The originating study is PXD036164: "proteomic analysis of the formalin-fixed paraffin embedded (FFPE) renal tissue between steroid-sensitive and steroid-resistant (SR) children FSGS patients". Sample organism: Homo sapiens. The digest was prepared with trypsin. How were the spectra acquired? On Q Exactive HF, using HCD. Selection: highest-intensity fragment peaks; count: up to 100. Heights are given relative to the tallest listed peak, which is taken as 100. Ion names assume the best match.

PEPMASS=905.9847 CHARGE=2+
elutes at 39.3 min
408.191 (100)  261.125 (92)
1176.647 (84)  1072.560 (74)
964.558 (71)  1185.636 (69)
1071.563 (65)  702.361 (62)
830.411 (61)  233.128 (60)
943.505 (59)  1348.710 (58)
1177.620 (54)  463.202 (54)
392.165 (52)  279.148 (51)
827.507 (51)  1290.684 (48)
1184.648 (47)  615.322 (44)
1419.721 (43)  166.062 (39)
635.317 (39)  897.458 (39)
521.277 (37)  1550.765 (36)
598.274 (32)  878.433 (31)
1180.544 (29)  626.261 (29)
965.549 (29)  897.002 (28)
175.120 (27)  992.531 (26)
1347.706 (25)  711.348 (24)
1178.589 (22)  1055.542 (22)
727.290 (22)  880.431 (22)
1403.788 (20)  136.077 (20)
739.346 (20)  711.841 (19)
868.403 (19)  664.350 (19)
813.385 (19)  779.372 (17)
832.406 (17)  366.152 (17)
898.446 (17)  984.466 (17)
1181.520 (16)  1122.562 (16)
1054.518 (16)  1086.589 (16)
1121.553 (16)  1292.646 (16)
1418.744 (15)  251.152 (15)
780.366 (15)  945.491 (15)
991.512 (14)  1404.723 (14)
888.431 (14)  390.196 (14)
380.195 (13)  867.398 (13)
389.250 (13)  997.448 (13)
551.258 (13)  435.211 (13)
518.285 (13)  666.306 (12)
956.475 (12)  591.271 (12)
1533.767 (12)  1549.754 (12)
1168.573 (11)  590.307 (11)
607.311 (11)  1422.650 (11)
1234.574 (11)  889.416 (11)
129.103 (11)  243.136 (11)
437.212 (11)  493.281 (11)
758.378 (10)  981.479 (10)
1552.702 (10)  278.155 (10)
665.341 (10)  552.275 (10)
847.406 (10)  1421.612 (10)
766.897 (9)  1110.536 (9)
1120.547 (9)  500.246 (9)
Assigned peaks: 175.120 y1, 389.250 y3, 518.285 y4, 827.507 y7, 964.558 y8, 1176.647 y10, 1290.684 y11, 1403.788 y12, 766.897 y13²⁺, 166.062 b1, 279.148 b2, 408.191 b3, 521.277 b4, 635.317 b5, 847.406 b7, 984.466 b8, 711.841 b12²⁺, 1404.723 b12-H2O, 251.152 a2, 380.195 a3, 493.281 a4, 897.458 precursor-NH3²⁺
Assignment: (fo)-HLEINPDHPIVETLR (0.90)
Theoretical neutral mass: 1809.9373 Da | Matched intensity: 28% | Cleavages seen: 10 of 14 | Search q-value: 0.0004 | From protein: Heat shock protein HSP 90-beta (HSP90AB1, P08238) | Location: 625-639